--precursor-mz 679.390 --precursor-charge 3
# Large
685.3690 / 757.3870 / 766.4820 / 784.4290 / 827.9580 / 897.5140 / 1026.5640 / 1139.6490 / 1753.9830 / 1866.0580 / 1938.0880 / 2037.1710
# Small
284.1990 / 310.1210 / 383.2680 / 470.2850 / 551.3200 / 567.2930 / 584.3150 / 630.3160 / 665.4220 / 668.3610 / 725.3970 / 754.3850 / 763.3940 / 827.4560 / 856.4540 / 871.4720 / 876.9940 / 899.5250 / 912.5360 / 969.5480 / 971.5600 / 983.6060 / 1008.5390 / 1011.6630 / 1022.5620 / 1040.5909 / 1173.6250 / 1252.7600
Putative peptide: VALVKPGTPFEIVTNVHSK (secure, 99%)
PTMs: none
Cleavages seen: 12 of 18
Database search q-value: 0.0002
Order not shown by the fragments: V1-A2, P6-G7, N15-K19
Annotated peaks: 584.3150 -> y5; 685.3690 -> y6; 784.4290 -> y7; 897.5140 -> y8; 1026.5640 -> y9; 1173.6250 -> y10; 763.3940 -> y14²⁺; 827.4560 -> y15²⁺; 876.9940 -> y16²⁺; 1866.0580 -> y17; 284.1990 -> b3; 383.2680 -> b4; 665.4220 -> b7; 766.4820 -> b8; 1139.6490 -> b11; 567.2930 -> y5-NH3; 1008.5390 -> y9-H2O; 754.3850 -> y14-H2O²⁺

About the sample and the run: Sample source (organism): Phytophthora nicotianae. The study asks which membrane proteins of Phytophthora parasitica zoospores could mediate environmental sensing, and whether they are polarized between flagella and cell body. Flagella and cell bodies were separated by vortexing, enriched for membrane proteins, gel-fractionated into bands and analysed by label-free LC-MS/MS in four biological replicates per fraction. Experimental condition: material: zoospore flagella membrane fraction; time: zoospore stage; medium: V8 liquid medium, then 2% water agar for 7 days, zoospores released in water; extract: membrane-enriched (Mem-PER), SDS-PAGE gel band in-gel tryptic digest. The enzyme used for digestion was trypsin. MS instrument: timsTOF Pro.